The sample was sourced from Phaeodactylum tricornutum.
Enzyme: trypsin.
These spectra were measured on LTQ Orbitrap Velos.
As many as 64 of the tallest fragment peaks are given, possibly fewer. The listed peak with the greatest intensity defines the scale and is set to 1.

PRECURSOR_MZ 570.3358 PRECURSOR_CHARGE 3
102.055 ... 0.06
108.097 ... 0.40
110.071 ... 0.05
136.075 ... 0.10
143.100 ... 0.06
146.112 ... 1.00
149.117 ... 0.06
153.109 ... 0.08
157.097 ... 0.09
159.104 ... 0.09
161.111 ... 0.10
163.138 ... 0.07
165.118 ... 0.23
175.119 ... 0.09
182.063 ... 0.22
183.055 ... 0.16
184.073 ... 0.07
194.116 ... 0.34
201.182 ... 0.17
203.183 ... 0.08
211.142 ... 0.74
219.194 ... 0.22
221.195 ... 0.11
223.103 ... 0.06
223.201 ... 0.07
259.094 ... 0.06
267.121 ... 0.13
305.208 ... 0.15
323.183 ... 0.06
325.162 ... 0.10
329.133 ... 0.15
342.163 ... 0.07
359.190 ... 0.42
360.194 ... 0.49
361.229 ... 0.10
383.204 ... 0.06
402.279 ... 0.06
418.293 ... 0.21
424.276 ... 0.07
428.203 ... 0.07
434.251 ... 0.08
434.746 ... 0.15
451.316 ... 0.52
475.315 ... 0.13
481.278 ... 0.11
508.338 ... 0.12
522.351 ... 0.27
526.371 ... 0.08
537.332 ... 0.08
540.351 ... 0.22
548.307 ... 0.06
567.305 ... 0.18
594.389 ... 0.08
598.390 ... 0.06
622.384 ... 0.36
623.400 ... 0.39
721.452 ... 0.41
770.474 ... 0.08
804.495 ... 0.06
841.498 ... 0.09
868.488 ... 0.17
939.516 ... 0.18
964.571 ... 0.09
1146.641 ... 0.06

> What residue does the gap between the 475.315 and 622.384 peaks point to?
The gap is 147.069, which matches phenylalanine (F), residue mass 147.068.

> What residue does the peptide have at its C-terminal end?
Lysine, i.e. K.

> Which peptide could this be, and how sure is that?
1) [iTRAQ8plex]-IGFVM[Oxidation]AFTAK[iTRAQ8plex] | 99%

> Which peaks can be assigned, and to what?
y1 (451.316) | y2 (522.351) | y3 (623.400) | y4 (770.474) | y5 (841.498) | b1 (418.293) | b2 (475.315) | b3 (622.384) | b4 (721.452) | b5 (868.488) | b6 (939.516) | a3 (594.389)

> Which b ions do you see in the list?
b1, b2, b3, b4, b5 and b6.

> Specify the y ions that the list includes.
y1, y2, y3, y4 and y5.